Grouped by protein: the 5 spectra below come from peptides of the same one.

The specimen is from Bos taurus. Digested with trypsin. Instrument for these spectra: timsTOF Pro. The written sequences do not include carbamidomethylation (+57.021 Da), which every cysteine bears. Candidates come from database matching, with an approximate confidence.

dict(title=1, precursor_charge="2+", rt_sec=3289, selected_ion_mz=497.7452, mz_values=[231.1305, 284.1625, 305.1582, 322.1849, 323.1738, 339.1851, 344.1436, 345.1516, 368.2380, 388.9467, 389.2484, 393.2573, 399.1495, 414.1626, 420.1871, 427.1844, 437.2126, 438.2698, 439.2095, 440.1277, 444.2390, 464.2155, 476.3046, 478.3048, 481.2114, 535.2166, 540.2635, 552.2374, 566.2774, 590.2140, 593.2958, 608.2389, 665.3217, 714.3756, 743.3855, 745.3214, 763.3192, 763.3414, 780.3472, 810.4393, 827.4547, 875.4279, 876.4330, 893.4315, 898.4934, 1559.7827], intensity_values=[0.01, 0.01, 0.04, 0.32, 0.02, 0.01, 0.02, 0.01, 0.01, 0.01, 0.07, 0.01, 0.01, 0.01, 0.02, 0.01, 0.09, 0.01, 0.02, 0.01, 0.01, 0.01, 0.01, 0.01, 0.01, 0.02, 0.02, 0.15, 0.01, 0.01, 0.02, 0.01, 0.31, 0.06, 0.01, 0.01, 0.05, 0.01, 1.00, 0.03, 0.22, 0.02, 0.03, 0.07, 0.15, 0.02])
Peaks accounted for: 305.1582: y2-17, 322.1849: y2, 344.1436: int. DLD, 420.1871: y3-17, 437.2126: y3, 535.2166: y4-17, 540.2635: b5-18, 552.2374: y4, 665.3217: y5, 763.3192: y6-17, 780.3472: y6, 875.4279: y7-18, 893.4315: y7
Peptide: TLDLDDFR
P(correct): 99%
Could also be: none in contention

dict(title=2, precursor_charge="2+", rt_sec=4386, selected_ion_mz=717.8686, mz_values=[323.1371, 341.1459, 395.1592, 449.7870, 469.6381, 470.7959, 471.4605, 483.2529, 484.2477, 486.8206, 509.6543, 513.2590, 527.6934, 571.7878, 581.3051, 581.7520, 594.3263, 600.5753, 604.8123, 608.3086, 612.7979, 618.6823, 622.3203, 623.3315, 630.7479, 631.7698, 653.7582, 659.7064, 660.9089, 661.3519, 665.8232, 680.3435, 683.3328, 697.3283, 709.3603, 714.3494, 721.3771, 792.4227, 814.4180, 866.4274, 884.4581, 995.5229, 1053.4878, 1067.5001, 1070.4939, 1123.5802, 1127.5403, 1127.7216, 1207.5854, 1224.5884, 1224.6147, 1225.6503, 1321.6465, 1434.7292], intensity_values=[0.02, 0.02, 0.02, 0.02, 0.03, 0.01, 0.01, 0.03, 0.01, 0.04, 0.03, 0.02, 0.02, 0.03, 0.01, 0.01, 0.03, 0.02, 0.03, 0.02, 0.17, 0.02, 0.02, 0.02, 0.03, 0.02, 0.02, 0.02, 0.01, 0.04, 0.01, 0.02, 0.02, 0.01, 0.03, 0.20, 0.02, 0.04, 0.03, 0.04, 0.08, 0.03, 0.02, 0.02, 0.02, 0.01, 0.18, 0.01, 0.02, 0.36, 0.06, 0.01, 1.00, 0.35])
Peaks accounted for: 341.1459: int. PGGE, 594.3263: a7, 612.7979: y12^2, 622.3203: b7, 697.3283: y6-17, 709.3603: precursor-17^2, 714.3494: y6, 721.3771: b8, 792.4227: b9, 884.4581: y8, 1053.4878: y10-17, 1123.5802: b12, 1127.5403: y11, 1207.5854: y12-17, 1224.5884: y12, 1321.6465: y13, 1434.7292: precursor
Peptide: LPPGGEAVATETHR
P(correct): 99%
Could also be: none in contention

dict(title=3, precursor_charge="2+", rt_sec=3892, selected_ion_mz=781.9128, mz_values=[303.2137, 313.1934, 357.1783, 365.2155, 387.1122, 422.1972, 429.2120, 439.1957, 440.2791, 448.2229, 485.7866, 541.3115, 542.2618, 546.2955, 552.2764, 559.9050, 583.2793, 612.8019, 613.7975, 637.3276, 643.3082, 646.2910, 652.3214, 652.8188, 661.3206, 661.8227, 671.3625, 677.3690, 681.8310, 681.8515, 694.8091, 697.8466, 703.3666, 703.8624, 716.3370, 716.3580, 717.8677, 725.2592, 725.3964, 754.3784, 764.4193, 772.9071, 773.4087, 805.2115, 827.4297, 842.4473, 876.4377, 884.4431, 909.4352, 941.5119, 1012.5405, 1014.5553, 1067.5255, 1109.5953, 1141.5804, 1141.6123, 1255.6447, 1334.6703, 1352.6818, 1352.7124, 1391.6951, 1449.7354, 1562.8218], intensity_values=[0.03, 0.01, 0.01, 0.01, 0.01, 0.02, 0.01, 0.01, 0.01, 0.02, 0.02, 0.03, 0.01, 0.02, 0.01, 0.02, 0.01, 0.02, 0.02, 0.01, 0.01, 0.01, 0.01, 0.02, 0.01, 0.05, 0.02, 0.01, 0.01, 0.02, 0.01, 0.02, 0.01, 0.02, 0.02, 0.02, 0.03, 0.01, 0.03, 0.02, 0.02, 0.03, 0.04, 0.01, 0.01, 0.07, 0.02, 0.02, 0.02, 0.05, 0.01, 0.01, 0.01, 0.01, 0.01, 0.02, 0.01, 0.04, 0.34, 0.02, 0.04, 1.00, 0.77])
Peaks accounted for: 303.2137: y2, 365.2155: b4, 440.2791: y3, 541.3115: y4, 703.3666: b8-18, 716.3580: y14-18^2, 754.3784: y6-17, 772.9071: precursor-18^2, 773.4087: precursor-17^2, 842.4473: y7, 941.5119: y8, 1012.5405: y9, 1141.5804: y10, 1255.6447: y12, 1334.6703: y13-18, 1352.6818: y13, 1449.7354: y14, 1562.8218: precursor
Peptide: LPPGGEAVATETHRK
P(correct): 99%
Could also be: none in contention

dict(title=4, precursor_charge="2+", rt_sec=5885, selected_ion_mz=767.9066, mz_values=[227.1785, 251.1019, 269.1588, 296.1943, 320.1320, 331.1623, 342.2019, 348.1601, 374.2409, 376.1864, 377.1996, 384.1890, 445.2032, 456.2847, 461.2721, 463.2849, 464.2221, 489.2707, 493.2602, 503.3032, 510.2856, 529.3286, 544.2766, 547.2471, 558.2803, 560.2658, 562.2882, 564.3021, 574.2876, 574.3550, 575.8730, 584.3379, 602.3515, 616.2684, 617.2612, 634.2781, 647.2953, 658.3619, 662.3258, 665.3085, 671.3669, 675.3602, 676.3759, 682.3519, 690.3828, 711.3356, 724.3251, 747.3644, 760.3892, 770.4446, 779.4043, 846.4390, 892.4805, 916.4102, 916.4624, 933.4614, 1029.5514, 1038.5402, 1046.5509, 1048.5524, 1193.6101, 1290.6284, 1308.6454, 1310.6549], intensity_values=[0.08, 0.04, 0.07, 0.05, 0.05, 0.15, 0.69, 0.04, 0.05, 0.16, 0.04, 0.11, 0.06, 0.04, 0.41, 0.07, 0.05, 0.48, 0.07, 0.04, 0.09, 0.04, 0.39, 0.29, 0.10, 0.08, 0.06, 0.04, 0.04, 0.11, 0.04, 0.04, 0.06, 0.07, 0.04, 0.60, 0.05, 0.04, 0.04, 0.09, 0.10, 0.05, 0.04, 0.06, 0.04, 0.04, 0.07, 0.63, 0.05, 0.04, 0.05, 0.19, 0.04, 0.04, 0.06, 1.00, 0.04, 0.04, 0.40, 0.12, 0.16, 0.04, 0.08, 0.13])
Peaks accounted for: 227.1785: b2, 251.1019: int. SY, 269.1588: y2, 342.2019: b3, 376.1864: int. LDF, 384.1890: y3, 461.2721: a4, 489.2707: b4, 547.2471: y4, 574.3550: a5, 584.3379: b5-18, 602.3515: b5, 616.2684: y5-18, 634.2781: y5, 671.3669: b6-18, 747.3644: y6, 770.4446: b7-18, 846.4390: y7, 933.4614: y8, 1046.5509: y9, 1193.6101: y10, 1290.6284: y11-18, 1308.6454: y11
Peptide: LLDFISVLSYDLH
P(correct): 99%
Could also be: none in contention

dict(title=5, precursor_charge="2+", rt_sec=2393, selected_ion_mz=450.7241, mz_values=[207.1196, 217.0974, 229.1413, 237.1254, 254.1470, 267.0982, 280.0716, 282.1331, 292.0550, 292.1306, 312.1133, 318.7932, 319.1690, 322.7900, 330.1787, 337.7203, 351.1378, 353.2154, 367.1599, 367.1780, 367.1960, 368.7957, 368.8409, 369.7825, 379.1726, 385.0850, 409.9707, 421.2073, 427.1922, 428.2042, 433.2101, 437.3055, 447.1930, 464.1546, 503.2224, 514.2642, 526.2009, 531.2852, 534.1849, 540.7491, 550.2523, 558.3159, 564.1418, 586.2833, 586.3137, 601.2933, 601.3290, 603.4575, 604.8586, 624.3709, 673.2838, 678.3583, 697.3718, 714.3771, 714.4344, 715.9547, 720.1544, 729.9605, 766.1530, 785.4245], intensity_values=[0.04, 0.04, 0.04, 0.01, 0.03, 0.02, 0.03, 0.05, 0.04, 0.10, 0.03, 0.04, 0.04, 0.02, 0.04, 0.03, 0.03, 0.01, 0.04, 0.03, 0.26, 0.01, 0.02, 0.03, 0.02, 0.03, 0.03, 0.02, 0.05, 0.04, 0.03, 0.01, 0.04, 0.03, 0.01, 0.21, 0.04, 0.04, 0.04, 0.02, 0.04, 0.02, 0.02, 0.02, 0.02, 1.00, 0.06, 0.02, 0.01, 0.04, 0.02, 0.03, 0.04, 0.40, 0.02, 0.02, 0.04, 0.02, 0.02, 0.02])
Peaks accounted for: 292.1306: int. SFG, 367.1960: y3, 514.2642: y4, 601.2933: y5, 714.3771: y6, 785.4245: y7
Peptide: DAISFGYK
P(correct): 99%
Could also be: none in contention

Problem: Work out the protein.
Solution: Oviduct-specific glycoprotein (OVGP1, Q28042).

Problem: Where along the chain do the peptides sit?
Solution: LLDFISVLSYDLH (201-213), DAISFGYK (330-337), TLDLDDFR (353-360), LPPGGEAVATETHR (421-434), LPPGGEAVATETHRK (421-435).

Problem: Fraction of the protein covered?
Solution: 44 of 537 residues covered (8%).